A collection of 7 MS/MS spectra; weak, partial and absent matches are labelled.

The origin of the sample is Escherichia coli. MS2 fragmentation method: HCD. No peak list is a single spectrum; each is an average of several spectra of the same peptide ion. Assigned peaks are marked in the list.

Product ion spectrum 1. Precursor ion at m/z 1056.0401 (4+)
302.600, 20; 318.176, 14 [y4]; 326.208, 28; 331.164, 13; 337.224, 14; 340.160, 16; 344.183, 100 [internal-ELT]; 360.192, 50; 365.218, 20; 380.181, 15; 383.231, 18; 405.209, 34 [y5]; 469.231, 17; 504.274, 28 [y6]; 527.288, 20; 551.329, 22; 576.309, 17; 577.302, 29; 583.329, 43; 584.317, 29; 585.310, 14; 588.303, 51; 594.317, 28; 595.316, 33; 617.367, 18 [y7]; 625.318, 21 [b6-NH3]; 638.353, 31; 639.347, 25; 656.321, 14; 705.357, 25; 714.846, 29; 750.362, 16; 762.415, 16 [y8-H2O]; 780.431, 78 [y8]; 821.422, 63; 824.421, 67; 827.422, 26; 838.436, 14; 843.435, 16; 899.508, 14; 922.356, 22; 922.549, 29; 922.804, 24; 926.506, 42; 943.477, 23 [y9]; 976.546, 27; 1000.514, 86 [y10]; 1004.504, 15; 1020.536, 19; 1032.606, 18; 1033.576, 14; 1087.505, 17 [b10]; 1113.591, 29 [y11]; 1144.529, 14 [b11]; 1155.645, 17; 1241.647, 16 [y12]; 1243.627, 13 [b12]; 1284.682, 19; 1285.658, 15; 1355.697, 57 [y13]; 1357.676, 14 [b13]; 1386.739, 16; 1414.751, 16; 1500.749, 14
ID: INELTAQDMAGVNAAILEQLN(deam)SDVQLINQLGYYIVSGGGK
Match confidence: probable
Mods: deamidation on N21
Calculated monoisotopic mass: 4220.1311 Da
Bond coverage: 14 of 39
From protein: Octaprenyl diphosphate synthase (ispB, P0AD57)

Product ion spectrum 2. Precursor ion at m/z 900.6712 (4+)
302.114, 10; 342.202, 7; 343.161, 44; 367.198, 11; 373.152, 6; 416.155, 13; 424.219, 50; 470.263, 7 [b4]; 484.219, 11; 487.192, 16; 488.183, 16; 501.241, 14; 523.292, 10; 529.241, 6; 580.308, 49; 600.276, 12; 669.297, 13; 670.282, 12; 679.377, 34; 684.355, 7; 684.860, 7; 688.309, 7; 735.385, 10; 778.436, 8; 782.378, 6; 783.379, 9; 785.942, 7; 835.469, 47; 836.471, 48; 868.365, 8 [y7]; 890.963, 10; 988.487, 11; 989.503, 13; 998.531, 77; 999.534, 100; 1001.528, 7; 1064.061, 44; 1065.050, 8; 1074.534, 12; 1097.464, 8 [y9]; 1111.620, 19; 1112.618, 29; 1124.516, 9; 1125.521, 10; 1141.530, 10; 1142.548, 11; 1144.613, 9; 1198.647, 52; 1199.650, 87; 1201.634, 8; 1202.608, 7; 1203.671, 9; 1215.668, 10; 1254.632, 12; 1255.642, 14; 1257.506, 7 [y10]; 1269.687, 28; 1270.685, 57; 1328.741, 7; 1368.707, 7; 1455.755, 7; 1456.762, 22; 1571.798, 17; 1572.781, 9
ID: IINEISPAAN(deam)TALEGLYQSGDALC(cam)TQC(cam)EAEGFR
Match confidence: uncertain
Other candidates: IIN(deam)EISPAANTALEGLYQSGDALC(cam)TQC(cam)EAEGFR (outside chance)

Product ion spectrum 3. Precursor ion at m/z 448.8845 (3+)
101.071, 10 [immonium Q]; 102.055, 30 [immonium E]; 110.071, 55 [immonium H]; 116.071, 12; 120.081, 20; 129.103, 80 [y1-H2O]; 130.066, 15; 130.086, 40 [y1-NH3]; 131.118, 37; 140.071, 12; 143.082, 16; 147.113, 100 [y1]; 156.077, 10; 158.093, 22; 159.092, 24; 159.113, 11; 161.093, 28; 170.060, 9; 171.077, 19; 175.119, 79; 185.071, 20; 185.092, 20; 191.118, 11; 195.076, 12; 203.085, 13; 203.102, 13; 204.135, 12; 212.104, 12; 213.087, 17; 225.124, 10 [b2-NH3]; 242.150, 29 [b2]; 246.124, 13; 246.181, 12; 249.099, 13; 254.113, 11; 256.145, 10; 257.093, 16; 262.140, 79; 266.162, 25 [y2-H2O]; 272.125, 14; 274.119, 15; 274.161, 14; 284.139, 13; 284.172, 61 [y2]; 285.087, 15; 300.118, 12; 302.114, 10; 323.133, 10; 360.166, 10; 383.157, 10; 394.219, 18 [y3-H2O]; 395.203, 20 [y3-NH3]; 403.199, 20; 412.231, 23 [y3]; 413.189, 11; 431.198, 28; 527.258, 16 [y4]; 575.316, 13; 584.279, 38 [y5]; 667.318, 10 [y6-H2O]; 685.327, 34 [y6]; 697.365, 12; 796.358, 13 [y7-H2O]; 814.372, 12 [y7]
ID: IQTSTETGN(deam)QHK
Match confidence: secure
Mods: deamidation on N9
Calculated monoisotopic mass: 1343.6317 Da
Bond coverage: 8 of 11
From protein: TraT complement resistance protein (traT, P13979)

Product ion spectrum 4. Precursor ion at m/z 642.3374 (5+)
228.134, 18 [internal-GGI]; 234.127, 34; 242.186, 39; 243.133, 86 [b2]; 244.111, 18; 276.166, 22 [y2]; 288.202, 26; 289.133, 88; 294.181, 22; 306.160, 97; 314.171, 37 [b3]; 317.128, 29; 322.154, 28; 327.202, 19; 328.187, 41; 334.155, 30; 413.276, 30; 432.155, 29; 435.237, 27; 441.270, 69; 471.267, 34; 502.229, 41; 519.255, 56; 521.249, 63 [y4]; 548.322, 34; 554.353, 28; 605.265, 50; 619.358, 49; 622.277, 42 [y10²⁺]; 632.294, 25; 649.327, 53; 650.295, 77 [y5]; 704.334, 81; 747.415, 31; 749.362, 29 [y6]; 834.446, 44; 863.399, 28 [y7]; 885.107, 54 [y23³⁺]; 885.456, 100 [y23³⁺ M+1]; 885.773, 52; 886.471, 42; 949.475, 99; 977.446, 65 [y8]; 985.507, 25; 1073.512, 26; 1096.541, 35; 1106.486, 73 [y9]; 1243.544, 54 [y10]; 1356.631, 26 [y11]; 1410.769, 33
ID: IEALKPFGGIRIEDNVVIHENNVENMTR
Match confidence: probable
Mods: none
Calculated monoisotopic mass: 3206.6506 Da
Bond coverage: 12 of 27
From protein: Xaa-Pro dipeptidase (pepQ, P21165)

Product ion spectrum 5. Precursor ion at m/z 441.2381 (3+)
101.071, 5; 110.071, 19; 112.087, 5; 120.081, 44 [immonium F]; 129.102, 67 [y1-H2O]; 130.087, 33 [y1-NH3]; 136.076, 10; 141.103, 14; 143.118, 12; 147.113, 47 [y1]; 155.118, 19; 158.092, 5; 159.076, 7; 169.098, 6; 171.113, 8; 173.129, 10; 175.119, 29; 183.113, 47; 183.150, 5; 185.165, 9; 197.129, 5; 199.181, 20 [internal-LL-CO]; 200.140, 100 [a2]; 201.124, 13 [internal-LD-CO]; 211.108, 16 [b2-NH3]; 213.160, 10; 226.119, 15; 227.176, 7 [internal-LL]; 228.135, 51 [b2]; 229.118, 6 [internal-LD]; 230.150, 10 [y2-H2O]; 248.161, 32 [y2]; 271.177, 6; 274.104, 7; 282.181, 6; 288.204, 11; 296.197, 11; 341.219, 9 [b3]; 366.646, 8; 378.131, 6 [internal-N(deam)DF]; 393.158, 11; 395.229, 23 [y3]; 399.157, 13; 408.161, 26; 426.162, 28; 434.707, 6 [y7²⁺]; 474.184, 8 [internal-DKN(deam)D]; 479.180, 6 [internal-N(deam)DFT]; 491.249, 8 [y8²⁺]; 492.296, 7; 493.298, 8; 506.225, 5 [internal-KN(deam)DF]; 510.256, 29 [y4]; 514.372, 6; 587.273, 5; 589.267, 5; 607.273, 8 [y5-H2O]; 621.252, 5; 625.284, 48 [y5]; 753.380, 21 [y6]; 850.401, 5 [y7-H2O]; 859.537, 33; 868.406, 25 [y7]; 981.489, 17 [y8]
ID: INLLDKN(deam)DFTK
Match confidence: secure
Mods: deamidation on N7
Calculated monoisotopic mass: 1320.6925 Da
Bond coverage: 9 of 10
From protein: Putative outer membrane porin protein NmpC (nmpC, P21420)

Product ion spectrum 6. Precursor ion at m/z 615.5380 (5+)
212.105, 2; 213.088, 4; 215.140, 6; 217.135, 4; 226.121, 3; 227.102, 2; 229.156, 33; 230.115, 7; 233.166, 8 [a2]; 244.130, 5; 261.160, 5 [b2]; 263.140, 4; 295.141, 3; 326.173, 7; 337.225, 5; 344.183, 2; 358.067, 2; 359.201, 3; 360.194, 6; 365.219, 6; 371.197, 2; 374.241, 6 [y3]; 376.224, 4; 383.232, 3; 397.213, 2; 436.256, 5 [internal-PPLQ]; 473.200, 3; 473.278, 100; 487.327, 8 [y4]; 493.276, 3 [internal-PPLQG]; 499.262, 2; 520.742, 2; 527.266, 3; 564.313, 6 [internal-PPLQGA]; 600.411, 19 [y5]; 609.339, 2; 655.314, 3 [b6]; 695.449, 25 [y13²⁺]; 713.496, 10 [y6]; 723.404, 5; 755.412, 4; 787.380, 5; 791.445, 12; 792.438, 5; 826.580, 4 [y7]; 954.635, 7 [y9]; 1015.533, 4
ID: IFSGSYAENAAFN(deam)PTLPPLQGALILLNLK
Match confidence: favoured
Other candidates: IFSGSYAEN(deam)AAFNPTLPPLQGALILLNLK (outside chance)
From protein: Cytidine deaminase (cdd, P0ABF6)

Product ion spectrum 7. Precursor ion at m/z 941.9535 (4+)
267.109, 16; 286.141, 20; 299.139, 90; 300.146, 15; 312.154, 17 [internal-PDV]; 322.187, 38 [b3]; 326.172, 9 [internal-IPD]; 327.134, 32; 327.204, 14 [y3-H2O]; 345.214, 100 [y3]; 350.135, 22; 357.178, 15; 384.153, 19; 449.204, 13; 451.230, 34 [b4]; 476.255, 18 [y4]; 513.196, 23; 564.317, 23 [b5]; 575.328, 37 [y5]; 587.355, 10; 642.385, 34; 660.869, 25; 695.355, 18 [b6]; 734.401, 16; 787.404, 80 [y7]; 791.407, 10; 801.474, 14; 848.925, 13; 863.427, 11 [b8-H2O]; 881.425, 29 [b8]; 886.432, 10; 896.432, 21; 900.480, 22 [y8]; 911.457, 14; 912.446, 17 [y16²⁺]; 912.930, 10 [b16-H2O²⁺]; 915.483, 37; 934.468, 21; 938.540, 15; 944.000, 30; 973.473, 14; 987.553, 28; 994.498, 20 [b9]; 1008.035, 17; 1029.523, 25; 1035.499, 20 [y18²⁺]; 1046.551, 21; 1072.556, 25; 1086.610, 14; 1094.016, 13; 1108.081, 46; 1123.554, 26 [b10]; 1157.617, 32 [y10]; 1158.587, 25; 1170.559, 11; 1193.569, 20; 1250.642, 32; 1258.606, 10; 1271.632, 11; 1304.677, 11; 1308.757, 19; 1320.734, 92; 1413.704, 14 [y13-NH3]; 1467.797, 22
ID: IAHELMADLEKETVDFVDN(deam)YDGTEKIPDVMPTK
Match confidence: probable
Mods: deamidation on N19
Calculated monoisotopic mass: 3763.7849 Da
Bond coverage: 15 of 32
From protein: DNA gyrase subunit A (gyrA, P0AES4)